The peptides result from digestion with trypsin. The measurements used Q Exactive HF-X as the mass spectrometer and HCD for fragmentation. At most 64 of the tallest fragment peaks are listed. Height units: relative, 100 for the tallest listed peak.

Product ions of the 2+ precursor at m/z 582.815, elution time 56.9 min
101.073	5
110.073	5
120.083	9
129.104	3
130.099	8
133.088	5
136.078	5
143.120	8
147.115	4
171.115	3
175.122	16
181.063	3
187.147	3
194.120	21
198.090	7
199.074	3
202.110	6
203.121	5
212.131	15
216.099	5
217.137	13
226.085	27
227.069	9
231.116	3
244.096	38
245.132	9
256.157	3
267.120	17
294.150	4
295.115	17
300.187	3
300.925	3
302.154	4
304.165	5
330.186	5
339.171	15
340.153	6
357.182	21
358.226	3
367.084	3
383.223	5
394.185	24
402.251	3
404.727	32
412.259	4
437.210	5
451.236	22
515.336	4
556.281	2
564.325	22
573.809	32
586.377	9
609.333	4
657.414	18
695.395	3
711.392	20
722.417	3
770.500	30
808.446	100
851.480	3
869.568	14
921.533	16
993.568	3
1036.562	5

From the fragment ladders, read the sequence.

A precursor at m/z 582.815 with charge 2+ means a neutral mass of 1163.615 Da.

Beginning at water plus a proton (19.018), read the y ions from the C-terminus:
y1 175.122: +156.104 = R
y2 304.165: +129.043 = E
y3 451.236: +147.071 = F
y4 564.325: +113.089 = L/I
y5 711.392: +147.067 = F
y6 808.446: +97.054 = P
y7 921.533: +113.087 = L/I
y8 1036.562: +115.029 = D
What remains between the final y ion and the whole peptide (MH+)? 128.06 = Q

b ions in order from the N-terminus, measured from a proton (1.007):
b2 244.096: +243.089 = possibly D + Q, or E + N, or G + W (order not shown)
b3 357.182: +113.086 = L/I

The matching sequence is QDLPFIFER, which has a calculated mass of 1163.598 Da. These steps cannot tell L from I.

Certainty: 99%
What each peak is: {"175.122": "y1", "304.165": "y2", "451.236": "y3", "564.325": "y4", "711.392": "y5", "808.446": "y6", "404.727": "y6^2", "921.533": "y7", "1036.562": "y8", "244.096": "b2", "357.182": "b3", "226.085": "b2-H2O", "227.069": "b2-NH3", "339.171": "b3-H2O", "340.153": "b3-NH3", "437.210": "b4-NH3", "101.073": "a1", "216.099": "a2", "573.809": "parent-H2O^2", "217.137": "internal PF-CO", "245.132": "internal PF", "120.083": "immonium F"}